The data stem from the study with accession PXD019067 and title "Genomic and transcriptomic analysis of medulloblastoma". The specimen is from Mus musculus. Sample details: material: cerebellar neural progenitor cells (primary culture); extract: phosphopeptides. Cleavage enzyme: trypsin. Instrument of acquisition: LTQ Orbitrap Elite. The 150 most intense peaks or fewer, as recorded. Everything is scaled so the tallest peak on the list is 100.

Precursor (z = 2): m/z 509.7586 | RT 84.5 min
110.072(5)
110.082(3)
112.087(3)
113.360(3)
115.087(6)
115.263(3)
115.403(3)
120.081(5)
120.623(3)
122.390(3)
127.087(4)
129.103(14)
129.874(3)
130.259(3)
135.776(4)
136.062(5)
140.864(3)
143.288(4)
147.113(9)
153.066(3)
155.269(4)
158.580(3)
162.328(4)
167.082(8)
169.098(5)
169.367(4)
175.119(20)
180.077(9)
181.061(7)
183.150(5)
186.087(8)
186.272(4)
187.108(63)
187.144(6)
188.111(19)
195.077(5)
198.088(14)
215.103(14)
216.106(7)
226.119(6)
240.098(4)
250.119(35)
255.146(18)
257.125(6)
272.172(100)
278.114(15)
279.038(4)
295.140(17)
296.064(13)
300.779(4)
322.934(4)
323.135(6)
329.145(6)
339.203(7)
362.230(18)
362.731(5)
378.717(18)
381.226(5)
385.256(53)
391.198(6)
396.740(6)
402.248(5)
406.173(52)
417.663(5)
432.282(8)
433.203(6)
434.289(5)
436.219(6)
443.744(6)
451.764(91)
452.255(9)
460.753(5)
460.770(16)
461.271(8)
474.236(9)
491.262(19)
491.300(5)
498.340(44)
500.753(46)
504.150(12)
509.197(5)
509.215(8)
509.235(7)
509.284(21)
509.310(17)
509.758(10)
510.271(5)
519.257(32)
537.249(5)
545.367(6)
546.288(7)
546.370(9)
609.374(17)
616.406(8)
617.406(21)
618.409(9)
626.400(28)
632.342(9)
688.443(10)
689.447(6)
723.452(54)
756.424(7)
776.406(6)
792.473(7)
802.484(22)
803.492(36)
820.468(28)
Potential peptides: {"QS[Phospho]PQLLPR": "confident"}
PTMs: phosphorylation on S2; Elemental formula: C41H72N13O15P; Share of listed intensity explained: 37%; Cleavages seen: 6 of 7; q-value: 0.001; Protein: Metaxin (Mtx3, D3YTP3); Location: 283-290
Ion assignments:
- imm(R-NH3), 112.09
- y1, 175.12
- b2-H3PO4, 198.09
- y2-NH3, 255.15
- y2, 272.17
- b2-NH3, 279.04
- b3-H3PO4, 295.14
- b2, 296.06
- int PQL, 339.20
- y6++, 362.23
- y6++ iso1, 362.73
- y3, 385.26
- y7-H3PO4++, 396.74
- prec-H3PO4++, 460.77
- prec-H3PO4++ iso1, 461.27
- y4, 498.34
- prec-H2O++, 500.75
- b4-NH3, 504.15
- prec++, 509.76
- y5-NH3, 609.37
- y5, 626.40
- y6, 723.45
- y7-H3PO4, 792.47